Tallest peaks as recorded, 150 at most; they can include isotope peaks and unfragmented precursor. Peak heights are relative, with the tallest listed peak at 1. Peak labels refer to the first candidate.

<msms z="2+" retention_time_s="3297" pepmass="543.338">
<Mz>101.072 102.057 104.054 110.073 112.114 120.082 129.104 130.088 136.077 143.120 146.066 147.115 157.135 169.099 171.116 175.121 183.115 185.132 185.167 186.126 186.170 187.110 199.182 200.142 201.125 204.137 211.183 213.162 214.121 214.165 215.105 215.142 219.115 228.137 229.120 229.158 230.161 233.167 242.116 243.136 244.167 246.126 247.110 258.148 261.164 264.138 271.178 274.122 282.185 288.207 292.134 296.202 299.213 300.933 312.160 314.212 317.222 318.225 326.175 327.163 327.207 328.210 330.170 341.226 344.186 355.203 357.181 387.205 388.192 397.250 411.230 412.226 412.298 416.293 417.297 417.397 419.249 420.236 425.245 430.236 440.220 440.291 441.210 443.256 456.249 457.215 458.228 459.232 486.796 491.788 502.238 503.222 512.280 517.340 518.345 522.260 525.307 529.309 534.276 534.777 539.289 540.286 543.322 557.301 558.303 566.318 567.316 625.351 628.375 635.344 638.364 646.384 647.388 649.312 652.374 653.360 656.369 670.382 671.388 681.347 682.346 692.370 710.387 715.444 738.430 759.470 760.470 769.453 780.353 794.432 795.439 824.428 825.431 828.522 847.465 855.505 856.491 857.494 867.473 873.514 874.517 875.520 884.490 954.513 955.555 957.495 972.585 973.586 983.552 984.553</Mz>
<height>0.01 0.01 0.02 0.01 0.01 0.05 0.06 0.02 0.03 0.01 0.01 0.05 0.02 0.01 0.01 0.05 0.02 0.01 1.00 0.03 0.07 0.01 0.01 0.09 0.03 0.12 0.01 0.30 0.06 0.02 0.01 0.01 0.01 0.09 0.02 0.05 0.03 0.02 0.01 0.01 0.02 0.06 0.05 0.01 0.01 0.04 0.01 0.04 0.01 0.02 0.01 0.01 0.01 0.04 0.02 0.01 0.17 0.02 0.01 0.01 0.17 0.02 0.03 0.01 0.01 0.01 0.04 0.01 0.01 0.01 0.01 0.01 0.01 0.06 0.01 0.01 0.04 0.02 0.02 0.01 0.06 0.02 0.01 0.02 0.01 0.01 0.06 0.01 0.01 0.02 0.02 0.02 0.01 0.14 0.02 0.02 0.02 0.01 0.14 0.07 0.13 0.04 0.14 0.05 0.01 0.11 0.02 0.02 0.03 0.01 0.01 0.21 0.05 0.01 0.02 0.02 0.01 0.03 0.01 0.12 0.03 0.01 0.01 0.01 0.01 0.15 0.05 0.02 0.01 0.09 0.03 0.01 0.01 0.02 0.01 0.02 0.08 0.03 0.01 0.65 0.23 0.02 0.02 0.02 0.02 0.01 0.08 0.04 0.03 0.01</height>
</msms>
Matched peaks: 147.12 [y1], 204.14 [y2], 317.22 [y3], 416.29 [y4], 517.34 [y5], 646.38 [y6], 759.47 [y7], 873.51 [y8], 972.59 [y9], 486.80 [y9++], 213.16 [b2], 327.21 [b3], 440.29 [b4], 670.38 [b6], 769.45 [b7], 129.10 [y1-H2O], 130.09 [y1-NH3], 186.13 [y2-H2O], 187.11 [y2-NH3], 628.38 [y6-H2O], 855.51 [y8-H2O], 856.49 [y8-NH3], 955.56 [y9-NH3], 652.37 [b6-H2O], 653.36 [b6-NH3], 185.17 [a2], 299.21 [a3], 412.30 [a4], 143.12 [internal LG-CO], 171.12 [internal LG], 183.12 [internal TV-H2O], 200.14 [internal NL-CO], 201.13 [internal TV], 214.12 [internal VN], 215.14 [internal LE-CO], 228.14 [internal NL], 243.14 [internal LE], 296.20 [internal TVL-H2O], 312.16 [internal ETV-H2O], 314.21 [internal TVL], 326.18 [internal LET-H2O], 330.17 [internal ETV], 344.19 [internal LET], 357.18 [internal NLE], 443.26 [internal LETV], 456.25 [internal VNLE], 458.23 [internal NLET], 102.06 [imm E], 186.17 [a2 M+1], 214.17 [b2 M+1], 318.23 [y3 M+1], 328.21 [b3 M+1], 417.30 [y4 M+1], 459.23 [internal NLET M+1], 518.35 [y5 M+1], 647.39 [y6 M+1], 671.39 [b6 M+1], 760.47 [y7 M+1], 857.49 [y8-NH3 M+1], 874.52 [y8 M+1], 875.52 [y8 M+2], 973.59 [y9 M+1]
Hits:
1. LVNLETVLGK (prob. 99%)
Theoretical neutral mass: 1084.6492 Da; Bond coverage: 9 of 9

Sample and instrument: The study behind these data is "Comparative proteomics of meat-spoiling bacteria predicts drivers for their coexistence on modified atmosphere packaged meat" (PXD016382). Recorded for this sample: material: bacterial cells; medium: meat simulation medium; time: exponential growth phase. For digestion, trypsin was used. Setup: Q Exactive HF-X, HCD.